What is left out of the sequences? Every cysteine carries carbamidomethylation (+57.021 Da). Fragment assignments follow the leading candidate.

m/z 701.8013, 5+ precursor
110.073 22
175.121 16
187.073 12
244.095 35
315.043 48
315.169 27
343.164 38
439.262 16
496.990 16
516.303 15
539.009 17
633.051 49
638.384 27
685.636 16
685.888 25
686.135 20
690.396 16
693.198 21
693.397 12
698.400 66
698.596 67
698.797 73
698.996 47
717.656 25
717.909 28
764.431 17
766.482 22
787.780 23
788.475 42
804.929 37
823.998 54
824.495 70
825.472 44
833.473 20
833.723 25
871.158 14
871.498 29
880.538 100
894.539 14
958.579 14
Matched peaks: y1 at 175.121; y5 at 638.384; y6 at 766.482; y7 at 894.539; y8^2 at 516.303; y16^3 at 633.051; b13^2 at 804.929; b20^3 at 787.780; b21^3 at 825.472; b22^3 at 871.158; y7-NH3^2 at 439.262; precursor-NH3^5 at 698.400; Imm-H at 110.073; precursor-NH3^5 isotope at 698.596; precursor-NH3^5 2nd isotope at 698.797; precursor-NH3^5 3rd isotope at 698.996; b22^3 isotope at 871.498
First choice: RLSERETVVIFYDVVRVVEALHQKNIVHR (90%)
Modified residues: none | Formula: C157H258N48O43 | Calculated mass: 3503.9477 Da | Backbone bonds with an ion: 7 of 28 | Protein's organism: Homo sapiens | Precursor neutral mass: 3503.970 Da | Order not shown by the fragments: R1-D13, V14-A20, N25-H28

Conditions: Taxon: Homo sapiens. Proteins were cut into peptides with trypsin. MS/MS fragmentation: HCD.